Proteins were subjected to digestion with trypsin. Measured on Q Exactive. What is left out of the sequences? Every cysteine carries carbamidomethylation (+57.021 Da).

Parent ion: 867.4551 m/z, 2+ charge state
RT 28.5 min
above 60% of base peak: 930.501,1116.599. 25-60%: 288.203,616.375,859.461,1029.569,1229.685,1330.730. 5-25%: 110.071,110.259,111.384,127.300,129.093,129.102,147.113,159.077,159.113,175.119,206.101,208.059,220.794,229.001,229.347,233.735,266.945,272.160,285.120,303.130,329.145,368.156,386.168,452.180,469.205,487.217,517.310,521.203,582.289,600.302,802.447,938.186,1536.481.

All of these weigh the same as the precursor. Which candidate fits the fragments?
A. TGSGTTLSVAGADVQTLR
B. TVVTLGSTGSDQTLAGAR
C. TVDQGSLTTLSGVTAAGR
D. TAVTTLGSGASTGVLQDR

Option: A; peptide: TGSGTTLSVAGADVQTLR.

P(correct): 99%
Fragment assignments:
ion	m/z
b2	159.077
y1	175.119
b4-H2O	285.120
y2	288.203
b4	303.130
b5-H2O	386.168
b6-H2O	487.217
y4	517.310
b7-H2O	600.302
y5	616.375
y7	802.447
y8	859.461
y9	930.501
y10	1029.569
y11	1116.599
y12	1229.685
y13	1330.730